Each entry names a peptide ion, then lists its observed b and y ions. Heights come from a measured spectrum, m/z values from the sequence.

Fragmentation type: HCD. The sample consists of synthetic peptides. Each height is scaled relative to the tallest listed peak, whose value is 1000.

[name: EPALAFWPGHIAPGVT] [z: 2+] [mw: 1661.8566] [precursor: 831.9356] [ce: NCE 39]
| Mass | Relative intensity | Ion |
| :-: | :-: | :-: |
| 110.071 | 979 | H immonium |
| 120.066 | 163 | y1 |
| 219.134 | 224 | y2 |
| 227.103 | 286 | b2 |
| 276.155 | 82 | y3 |
| 298.140 | 428 | b3 |
| 373.208 | 1000 | y4 |
| 411.224 | 224 | b4 |
| 444.245 | 388 | y5 |
| 482.261 | 265 | b5 |
| 591.309 | 204 | y11 2+ |
| 610.317 | 20 | b11 2+ |
| 629.329 | 163 | b6 |
| 694.388 | 102 | y7 |
| 751.410 | 20 | y8 |
| 815.409 | 82 | b7 |
| 848.462 | 245 | y9 |
| 1034.542 | 122 | y10 |
| 1106.542 | 41 | b10 |
| 1181.610 | 20 | y11 |
| 1219.626 | 20 | b11 |
//

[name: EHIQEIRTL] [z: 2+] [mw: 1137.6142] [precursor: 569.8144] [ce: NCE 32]
| Mass | Relative intensity | Ion |
| :-: | :-: | :-: |
| 233.150 | 30 | y2 |
| 267.109 | 710 | b2 |
| 380.193 | 240 | b3 |
| 389.251 | 110 | y3 |
| 453.743 | 20 | b7 2+ |
| 502.335 | 240 | y4 |
| 504.267 | 30 | b8 2+ |
| 505.293 | 230 | y8 2+ |
| 508.251 | 30 | b4 |
| 631.377 | 260 | y5 |
| 637.294 | 30 | b5 |
| 759.436 | 1000 | y6 |
| 872.520 | 970 | y7 |
//

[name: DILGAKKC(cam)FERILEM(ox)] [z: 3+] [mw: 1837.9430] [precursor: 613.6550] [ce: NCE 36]
| Mass | Relative intensity | Ion |
| :-: | :-: | :-: |
| 166.053 | 680 | y1 |
| 229.118 | 970 | b2 |
| 295.096 | 120 | y2 |
| 342.202 | 60 | b3 |
| 399.224 | 60 | b4 |
| 408.180 | 50 | y3 |
| 470.261 | 20 | b5 |
| 521.264 | 30 | y4 |
| 621.305 | 90 | y9 2+ |
| 659.850 | 100 | b11 2+ |
| 677.365 | 90 | y5 |
| 685.352 | 190 | y10 2+ |
| 716.392 | 80 | b12 2+ |
| 720.871 | 90 | y11 2+ |
| 726.451 | 20 | b7 |
| 749.381 | 820 | y12 2+ |
| 772.935 | 90 | b13 2+ |
| 805.923 | 1000 | y13 2+ |
| 837.456 | 200 | b14 2+ |
| 886.482 | 20 | b8 |
| 953.476 | 100 | y7 |
| 1113.507 | 200 | y8 |
| 1241.602 | 80 | y9 |
//

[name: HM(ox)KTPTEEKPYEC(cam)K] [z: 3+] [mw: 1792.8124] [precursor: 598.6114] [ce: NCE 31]
| Mass | Relative intensity | Ion |
| :-: | :-: | :-: |
| 147.113 | 123 | y1 |
| 285.102 | 123 | b2 |
| 307.143 | 477 | y2 |
| 412.702 | 77 | y6 2+ |
| 413.197 | 62 | b3 |
| 421.197 | 77 | b7 2+ |
| 477.223 | 92 | y7 2+ |
| 485.719 | 46 | b8 2+ |
| 514.244 | 62 | b4 |
| 549.766 | 292 | b9 2+ |
| 592.269 | 92 | y9 2+ |
| 598.292 | 662 | b10 2+ |
| 640.795 | 185 | y10 2+ |
| 691.319 | 123 | y11 2+ |
| 696.302 | 1000 | y5 |
| 712.345 | 123 | b6 |
| 744.345 | 154 | b12 2+ |
| 755.366 | 231 | y12 2+ |
| 824.397 | 169 | y6 |
| 828.884 | 154 | y13 2+ |
| 841.387 | 77 | b7 |
| 953.440 | 154 | y7 |
| 970.430 | 77 | b8 |
| 1082.482 | 46 | y8 |
| 1280.583 | 92 | y10 |
//

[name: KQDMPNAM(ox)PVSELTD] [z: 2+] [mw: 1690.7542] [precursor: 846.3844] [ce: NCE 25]
| Mass | Relative intensity | Ion |
| :-: | :-: | :-: |
| 134.045 | 100 | y1 |
| 235.092 | 890 | y2 |
| 257.161 | 40 | b2 |
| 348.177 | 250 | y3 |
| 372.188 | 100 | b3 |
| 466.702 | 80 | b8 2+ |
| 477.219 | 70 | y4 |
| 503.228 | 640 | b4 |
| 515.228 | 40 | b9 2+ |
| 564.251 | 190 | y5 |
| 564.762 | 270 | b10 2+ |
| 608.278 | 70 | b11 2+ |
| 663.320 | 30 | y6 |
| 672.800 | 400 | b12 2+ |
| 714.324 | 140 | b6 |
| 729.342 | 550 | b13 2+ |
| 760.372 | 860 | y7 |
| 779.866 | 620 | b14 2+ |
| 785.361 | 230 | b7 |
| 907.408 | 100 | y8 |
| 932.396 | 1000 | b8 |
| 978.445 | 20 | y9 |
| 1092.488 | 20 | y10 |
| 1128.518 | 380 | b10 |
| 1189.541 | 240 | y11 |
| 1215.550 | 110 | b11 |
| 1344.592 | 130 | b12 |
| 1457.676 | 40 | b13 |
//

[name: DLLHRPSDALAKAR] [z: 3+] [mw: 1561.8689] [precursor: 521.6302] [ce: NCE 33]
| Mass | Relative intensity | Ion |
| :-: | :-: | :-: |
| 175.119 | 120 | y1 |
| 223.148 | 30 | y4 2+ |
| 229.118 | 270 | b2 |
| 246.156 | 110 | y2 |
| 279.690 | 40 | y5 2+ |
| 315.208 | 80 | y6 2+ |
| 318.185 | 30 | b5 2+ |
| 342.202 | 10 | b3 |
| 374.251 | 80 | y3 |
| 410.227 | 20 | b7 2+ |
| 445.288 | 230 | y4 |
| 464.764 | 50 | y9 2+ |
| 467.741 | 110 | b8 2+ |
| 479.261 | 20 | b4 |
| 503.259 | 110 | b9 2+ |
| 542.815 | 230 | y10 2+ |
| 558.372 | 70 | y5 |
| 559.801 | 40 | b10 2+ |
| 595.320 | 20 | b11 2+ |
| 611.344 | 1000 | y11 2+ |
| 629.409 | 110 | y6 |
| 635.362 | 30 | b5 |
| 659.367 | 60 | b12 2+ |
| 667.886 | 750 | y12 2+ |
| 694.886 | 10 | b13 2+ |
| 732.415 | 20 | b6 |
| 744.436 | 20 | y7 |
| 831.468 | 20 | y8 |
| 928.521 | 80 | y9 |
| 934.474 | 40 | b8 |
| 1005.511 | 30 | b9 |
//

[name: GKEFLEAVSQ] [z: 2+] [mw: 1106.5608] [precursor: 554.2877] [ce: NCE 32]
| Mass | Relative intensity | Ion |
| :-: | :-: | :-: |
| 147.076 | 1000 | y1 |
| 186.124 | 40 | b2 |
| 234.108 | 750 | y2 |
| 315.166 | 80 | b3 |
| 333.177 | 60 | y3 |
| 404.214 | 50 | y4 |
| 462.235 | 80 | b4 |
| 575.319 | 90 | b5 |
| 704.361 | 90 | b6 |
| 775.398 | 190 | b7 |
| 874.467 | 110 | b8 |
| 922.452 | 120 | y8 |
| 961.499 | 140 | b9 |
//

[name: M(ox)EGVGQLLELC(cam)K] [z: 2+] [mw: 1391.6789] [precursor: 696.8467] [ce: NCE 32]
| Mass | Relative intensity | Ion |
| :-: | :-: | :-: |
| 147.113 | 100 | y1 |
| 277.085 | 630 | b2 |
| 307.143 | 510 | y2 |
| 334.107 | 480 | b3 |
| 420.228 | 330 | y3 |
| 433.175 | 140 | b4 |
| 490.197 | 20 | b5 |
| 549.270 | 350 | y4 |
| 618.255 | 40 | b6 |
| 662.354 | 350 | y5 |
| 731.339 | 40 | b7 |
| 775.438 | 310 | y6 |
| 844.423 | 20 | b8 |
| 903.497 | 90 | y7 |
| 960.518 | 1000 | y8 |
| 973.466 | 30 | b9 |
| 1059.587 | 160 | y9 |
| 1116.608 | 500 | y10 |
| 1245.651 | 70 | y11 |
//

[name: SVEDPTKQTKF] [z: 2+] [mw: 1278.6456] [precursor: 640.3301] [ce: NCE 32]
| Mass | Relative intensity | Ion |
| :-: | :-: | :-: |
| 166.086 | 60 | y1 |
| 187.108 | 1000 | b2 |
| 294.181 | 190 | y2 |
| 316.150 | 140 | b3 |
| 395.229 | 60 | y3 |
| 425.245 | 280 | y7 2+ |
| 431.177 | 130 | b4 |
| 482.759 | 110 | y8 2+ |
| 523.287 | 140 | y4 |
| 547.280 | 110 | y9 2+ |
| 596.814 | 50 | y10 2+ |
| 651.382 | 130 | y5 |
| 752.430 | 110 | y6 |
| 757.373 | 50 | b7 |
| 849.483 | 720 | y7 |
| 885.431 | 110 | b8 |
| 964.510 | 230 | y8 |
| 986.479 | 160 | b9 |
| 1093.552 | 320 | y9 |
//

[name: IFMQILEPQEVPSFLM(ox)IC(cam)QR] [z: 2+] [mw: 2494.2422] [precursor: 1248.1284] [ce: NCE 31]
| Mass | Relative intensity | Ion |
| :-: | :-: | :-: |
| 175.119 | 80 | y1 |
| 261.160 | 570 | b2 |
| 303.178 | 40 | y2 |
| 392.200 | 210 | b3 |
| 463.208 | 210 | y3 |
| 520.259 | 1000 | b4 |
| 576.292 | 130 | y4 |
| 633.343 | 660 | b5 |
| 723.328 | 100 | y5 |
| 746.427 | 180 | b6 |
| 762.371 | 470 | y12 2+ |
| 810.897 | 70 | y13 2+ |
| 836.412 | 90 | y6 |
| 875.470 | 230 | b7 |
| 983.480 | 40 | y7 |
| 1070.512 | 40 | y8 |
| 1167.565 | 950 | y9 |
| 1229.623 | 10 | b10 |
| 1266.633 | 190 | y10 |
| 1395.676 | 70 | y11 |
| 1523.734 | 30 | y12 |
| 1620.787 | 940 | y13 |
| 1749.830 | 100 | y14 |
| 1862.914 | 60 | y15 |
//

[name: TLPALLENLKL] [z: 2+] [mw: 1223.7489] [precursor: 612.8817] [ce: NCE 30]
| Mass | Relative intensity | Ion |
| :-: | :-: | :-: |
| 132.102 | 10 | y1 |
| 215.139 | 120 | b2 |
| 260.197 | 60 | y2 |
| 383.229 | 10 | b4 |
| 487.324 | 30 | y4 |
| 505.816 | 1000 | y9 2+ |
| 616.366 | 60 | y5 |
| 729.451 | 100 | y6 |
| 842.535 | 160 | y7 |
| 913.572 | 90 | y8 |
| 1010.624 | 330 | y9 |
//

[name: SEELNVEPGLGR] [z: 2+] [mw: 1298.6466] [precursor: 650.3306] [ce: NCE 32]
| Mass | Relative intensity | Ion |
| :-: | :-: | :-: |
| 175.119 | 40 | y1 |
| 217.082 | 520 | b2 |
| 232.140 | 70 | y2 |
| 345.224 | 10 | y3 |
| 346.124 | 460 | b3 |
| 402.246 | 40 | y4 |
| 459.209 | 70 | b4 |
| 499.299 | 1000 | y5 |
| 573.251 | 30 | b5 |
| 628.341 | 500 | y6 |
| 672.320 | 50 | b6 |
| 727.410 | 280 | y7 |
| 841.453 | 440 | y8 |
| 954.537 | 160 | y9 |
| 1083.579 | 80 | y10 |
//

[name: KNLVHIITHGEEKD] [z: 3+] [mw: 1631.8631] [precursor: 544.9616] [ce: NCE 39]
| Mass | Relative intensity | Ion |
| :-: | :-: | :-: |
| 134.045 | 444 | y1 |
| 243.145 | 148 | b2 |
| 262.140 | 519 | y2 |
| 296.682 | 407 | b5 2+ |
| 353.224 | 74 | b6 2+ |
| 356.229 | 148 | b3 |
| 357.656 | 222 | y6 2+ |
| 391.182 | 185 | y3 |
| 408.180 | 74 | y7 2+ |
| 455.298 | 333 | b4 |
| 520.225 | 74 | y4 |
| 557.330 | 111 | b10 2+ |
| 577.246 | 481 | y5 |
| 589.794 | 222 | y10 2+ |
| 592.357 | 1000 | b5 |
| 639.328 | 111 | y11 2+ |
| 705.441 | 222 | b6 |
| 714.305 | 444 | y6 |
| 815.353 | 444 | y7 |
| 928.437 | 370 | y8 |
| 1041.521 | 185 | y9 |
| 1178.580 | 74 | y10 |
//